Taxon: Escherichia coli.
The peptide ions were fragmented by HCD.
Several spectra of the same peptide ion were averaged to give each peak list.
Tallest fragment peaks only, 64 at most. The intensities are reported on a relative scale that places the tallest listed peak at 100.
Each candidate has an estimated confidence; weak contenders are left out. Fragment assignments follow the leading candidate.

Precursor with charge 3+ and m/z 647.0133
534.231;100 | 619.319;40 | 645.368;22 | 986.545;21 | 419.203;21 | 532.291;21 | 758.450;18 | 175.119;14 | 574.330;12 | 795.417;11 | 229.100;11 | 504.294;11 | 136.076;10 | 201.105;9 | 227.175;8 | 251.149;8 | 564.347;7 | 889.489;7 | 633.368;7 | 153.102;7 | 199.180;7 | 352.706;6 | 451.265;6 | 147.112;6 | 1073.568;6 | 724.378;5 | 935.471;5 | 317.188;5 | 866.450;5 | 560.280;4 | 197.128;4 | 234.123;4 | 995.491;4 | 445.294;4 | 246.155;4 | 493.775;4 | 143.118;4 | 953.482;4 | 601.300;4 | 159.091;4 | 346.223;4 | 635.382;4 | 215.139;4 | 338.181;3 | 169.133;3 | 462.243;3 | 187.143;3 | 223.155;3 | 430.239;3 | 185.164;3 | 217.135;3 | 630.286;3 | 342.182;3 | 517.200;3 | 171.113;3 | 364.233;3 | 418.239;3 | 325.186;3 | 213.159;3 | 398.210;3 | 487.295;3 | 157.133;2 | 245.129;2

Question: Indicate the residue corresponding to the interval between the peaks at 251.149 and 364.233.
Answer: The residue matching the gap of 113.084 is leucine or isoleucine (L/I), residue mass 113.084.

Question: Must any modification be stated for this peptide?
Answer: Yes, as follows: carbamidomethylation on C6.

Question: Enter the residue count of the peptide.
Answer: Length: 18 residues.

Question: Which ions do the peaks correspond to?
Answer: 175.119 = y1, 223.155 = a2, 246.155 = y2, 251.149 = b2, 342.182 = internal PMI, 346.223 = b3-H2O, 364.233 = b3, 398.210 = b7++, 451.265 = b4, 487.295 = y4, 493.775 = y9++, 564.347 = b5, 574.330 = y5, 645.368 = y6, 724.378 = b6, 758.450 = y7, 795.417 = b7, 866.450 = b8, 889.489 = y8, 935.471 = b9-H2O, 953.482 = b9, 986.545 = y9, 1073.568 = y10

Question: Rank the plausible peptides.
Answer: HLISLC[Carbamidomethyl]AASPMIASQLAR
Reliability: high, 99%
Other contenders: none